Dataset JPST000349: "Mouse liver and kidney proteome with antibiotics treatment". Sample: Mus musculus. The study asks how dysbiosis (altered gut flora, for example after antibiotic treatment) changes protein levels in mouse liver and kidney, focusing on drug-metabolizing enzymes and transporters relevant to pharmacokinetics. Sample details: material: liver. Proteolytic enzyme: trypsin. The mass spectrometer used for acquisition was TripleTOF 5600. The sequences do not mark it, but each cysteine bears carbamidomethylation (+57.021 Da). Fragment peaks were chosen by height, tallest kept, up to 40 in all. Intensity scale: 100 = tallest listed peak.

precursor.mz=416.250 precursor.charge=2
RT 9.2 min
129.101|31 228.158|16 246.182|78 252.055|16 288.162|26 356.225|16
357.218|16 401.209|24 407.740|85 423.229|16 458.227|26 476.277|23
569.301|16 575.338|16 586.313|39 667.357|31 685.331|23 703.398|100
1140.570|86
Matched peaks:
- y2, 246.182
- y4, 476.277
- y5, 575.338
- y7, 703.398
- b4, 356.225
- b6, 586.313
- y1-H2O, 129.101
- y3-H2O, 357.218
- b6-NH3, 569.301
- prec-NH3(2+), 407.740
Best candidate: KGAVTEVK, confident
Matched intensity: 62%
Bond coverage: 4 of 7
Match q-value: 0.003
Protein: Cathepsin F (Ctsf, Q9R013)
Residues: 258-265
Taxon: Mus musculus
Measured neutral mass: 830.485 Da
Order taken from the database: G2-A3, T5-E6, V7-K8